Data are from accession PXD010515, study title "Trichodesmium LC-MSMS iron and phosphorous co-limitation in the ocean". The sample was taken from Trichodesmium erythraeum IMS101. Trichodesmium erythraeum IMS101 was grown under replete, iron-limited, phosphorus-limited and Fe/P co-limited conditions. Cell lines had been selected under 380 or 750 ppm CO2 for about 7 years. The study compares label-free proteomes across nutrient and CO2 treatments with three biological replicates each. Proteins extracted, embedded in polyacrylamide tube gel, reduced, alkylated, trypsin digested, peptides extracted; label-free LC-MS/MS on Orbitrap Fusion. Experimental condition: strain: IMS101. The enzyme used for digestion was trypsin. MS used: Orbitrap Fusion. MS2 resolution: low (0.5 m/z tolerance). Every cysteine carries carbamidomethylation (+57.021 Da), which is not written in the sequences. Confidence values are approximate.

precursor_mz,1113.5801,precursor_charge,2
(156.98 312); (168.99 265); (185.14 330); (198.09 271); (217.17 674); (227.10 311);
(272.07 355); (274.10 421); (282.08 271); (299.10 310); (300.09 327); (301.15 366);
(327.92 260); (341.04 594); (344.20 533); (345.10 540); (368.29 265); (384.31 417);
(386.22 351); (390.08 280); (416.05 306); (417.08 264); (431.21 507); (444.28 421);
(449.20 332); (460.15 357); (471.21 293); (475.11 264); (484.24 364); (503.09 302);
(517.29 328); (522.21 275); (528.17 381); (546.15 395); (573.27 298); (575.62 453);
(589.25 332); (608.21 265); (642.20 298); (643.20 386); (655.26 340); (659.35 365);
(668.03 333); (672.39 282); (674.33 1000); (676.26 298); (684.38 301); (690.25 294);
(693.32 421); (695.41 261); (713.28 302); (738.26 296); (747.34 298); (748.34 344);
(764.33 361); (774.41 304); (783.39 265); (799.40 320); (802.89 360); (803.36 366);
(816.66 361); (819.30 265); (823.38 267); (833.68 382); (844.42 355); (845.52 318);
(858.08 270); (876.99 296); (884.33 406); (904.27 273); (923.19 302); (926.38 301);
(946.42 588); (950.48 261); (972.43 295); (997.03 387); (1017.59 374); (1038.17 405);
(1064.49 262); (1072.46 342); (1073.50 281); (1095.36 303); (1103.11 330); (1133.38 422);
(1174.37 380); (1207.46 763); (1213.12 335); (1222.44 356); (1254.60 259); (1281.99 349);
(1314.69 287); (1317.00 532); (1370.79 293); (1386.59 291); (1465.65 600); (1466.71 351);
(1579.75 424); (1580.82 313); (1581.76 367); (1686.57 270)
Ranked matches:
#1 TATIGGFIGGGSSGIGSINYGALR - fairly confident, 90%
PTMs: none
Chemical formula: C97H156N28O32
Theoretical neutral mass: 2225.1440 Da
Error: +0.7 ppm
Bond coverage: 7 of 23
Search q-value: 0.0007
Protein: FAD linked oxidase-like (Tery_3682, Q10YD1)
Species: Trichodesmium erythraeum
Precursor neutral mass: 2225.146 Da
Peak labels:
1207.46	y12
1465.65	y16
444.28	b5
274.10	b3
693.32	y6
1466.71	y16 iso1
156.98	y1-H2O
416.05	y4
676.26	y6-NH3 or y14^2+
904.27	a11
950.48	y9